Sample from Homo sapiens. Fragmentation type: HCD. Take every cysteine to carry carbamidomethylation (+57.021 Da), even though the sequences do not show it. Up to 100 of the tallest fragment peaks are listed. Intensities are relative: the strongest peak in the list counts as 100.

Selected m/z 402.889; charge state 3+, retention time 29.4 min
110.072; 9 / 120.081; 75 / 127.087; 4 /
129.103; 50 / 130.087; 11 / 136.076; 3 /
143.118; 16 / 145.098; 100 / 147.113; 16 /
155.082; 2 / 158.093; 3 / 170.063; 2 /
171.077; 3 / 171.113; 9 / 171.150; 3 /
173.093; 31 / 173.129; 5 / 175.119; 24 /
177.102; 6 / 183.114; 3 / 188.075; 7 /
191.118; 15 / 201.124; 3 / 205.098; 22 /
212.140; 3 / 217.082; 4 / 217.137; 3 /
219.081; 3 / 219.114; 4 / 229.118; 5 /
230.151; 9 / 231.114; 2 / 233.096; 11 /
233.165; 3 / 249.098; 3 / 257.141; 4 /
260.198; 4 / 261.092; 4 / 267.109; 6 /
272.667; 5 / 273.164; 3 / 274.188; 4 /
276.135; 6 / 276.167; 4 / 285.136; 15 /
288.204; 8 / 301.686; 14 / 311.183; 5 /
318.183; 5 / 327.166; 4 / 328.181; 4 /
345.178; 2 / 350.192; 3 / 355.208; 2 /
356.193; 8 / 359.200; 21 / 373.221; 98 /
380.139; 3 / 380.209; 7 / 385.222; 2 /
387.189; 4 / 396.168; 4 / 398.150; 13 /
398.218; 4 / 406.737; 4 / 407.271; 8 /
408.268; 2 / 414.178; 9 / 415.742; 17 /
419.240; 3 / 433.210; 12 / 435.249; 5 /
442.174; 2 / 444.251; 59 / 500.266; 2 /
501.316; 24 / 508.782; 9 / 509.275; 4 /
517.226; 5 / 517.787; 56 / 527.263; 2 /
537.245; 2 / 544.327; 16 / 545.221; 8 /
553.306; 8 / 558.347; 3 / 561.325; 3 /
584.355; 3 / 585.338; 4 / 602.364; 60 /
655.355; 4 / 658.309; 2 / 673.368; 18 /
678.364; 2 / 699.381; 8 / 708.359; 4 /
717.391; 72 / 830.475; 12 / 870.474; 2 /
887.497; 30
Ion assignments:
y1 +R	175.119
y2 +T	276.167
y3 +P	373.221
y4 +K	501.316
y5 +T	602.364
y5(2+)	301.686
y6 +D	717.391
y6(2+)	359.200
y7 +L	830.475
y7(2+)	415.742
y8 +G	887.497
y8(2+)	444.251
y9(2+) +F	517.787
y10(2+) +A	553.306
b2 +TA	173.093
y1-NH3	158.093
y3-H2O	355.208
y3-NH3	356.193
y5-H2O	584.355
y5-NH3	585.338
y6-H2O	699.381
y6-H2O(2+)	350.192
y7-H2O(2+)	406.737
y8-NH3	870.474
y8-H2O(2+)	435.249
y9-H2O(2+)	508.782
y9-NH3(2+)	509.275
b2-H2O	155.082
a2	145.098
int(GL-CO)	143.118
int(GL)	171.113
int(FG-CO)	177.102
int(AF-CO)	191.118
int(LD-CO)	201.124
int(FG)	205.098
int(TK-H2O)	212.140
int(DT)	217.082
int(AF)	219.114
int(LD)	229.118
int(TK)	230.151
int(AFG)	276.135
int(FGL)	318.183
int(DTK-H2O)	327.166
int(DTK)	345.178
int(GLDT)	387.189
int(FGLD)	433.210
immonium F	120.081
Match: TAFGLDTKPTR
Confidence in the match: very strong
Intensity explained: 73%; Protein match: von Willebrand factor A domain-containing protein 2 (VWA2, Q5GFL6); Residues: 581-591; Precursor neutral mass: 1205.645 Da; Order not shown by the fragments: none